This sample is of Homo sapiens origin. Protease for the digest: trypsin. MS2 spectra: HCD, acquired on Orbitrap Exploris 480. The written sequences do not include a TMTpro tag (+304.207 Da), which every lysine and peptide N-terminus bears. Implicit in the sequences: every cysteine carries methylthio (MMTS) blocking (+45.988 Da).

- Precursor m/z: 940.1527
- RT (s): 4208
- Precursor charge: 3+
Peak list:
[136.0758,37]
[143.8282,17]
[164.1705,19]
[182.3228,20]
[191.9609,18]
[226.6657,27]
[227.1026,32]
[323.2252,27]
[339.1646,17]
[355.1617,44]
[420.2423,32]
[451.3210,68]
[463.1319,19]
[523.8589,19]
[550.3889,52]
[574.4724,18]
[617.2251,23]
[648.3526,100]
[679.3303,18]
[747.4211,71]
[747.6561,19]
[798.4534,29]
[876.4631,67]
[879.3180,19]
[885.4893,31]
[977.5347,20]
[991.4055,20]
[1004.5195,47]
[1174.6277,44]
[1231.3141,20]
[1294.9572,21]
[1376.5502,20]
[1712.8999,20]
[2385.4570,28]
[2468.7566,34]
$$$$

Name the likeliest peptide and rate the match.
- DLDVEQLGIPEQEYSCVVK (secure, 99%)

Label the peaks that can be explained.
451.3210 = y1, 550.3889 = y2, 798.4534 = y4, 885.4893 = y5, 420.2423 = b1, 648.3526 = b3, 747.4211 = b4, 876.4631 = b5, 1004.5195 = b6, 1174.6277 = b8, 227.1026 = int PE, 355.1617 = int PEQ, 136.0758 = immonium Y

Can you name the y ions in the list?
y1, y2, y4 and y5.

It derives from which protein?
Proliferating cell nuclear antigen (PCNA, P12004), residues 120 to 138.

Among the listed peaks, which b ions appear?
b1, b3, b4, b5, b6 and b8.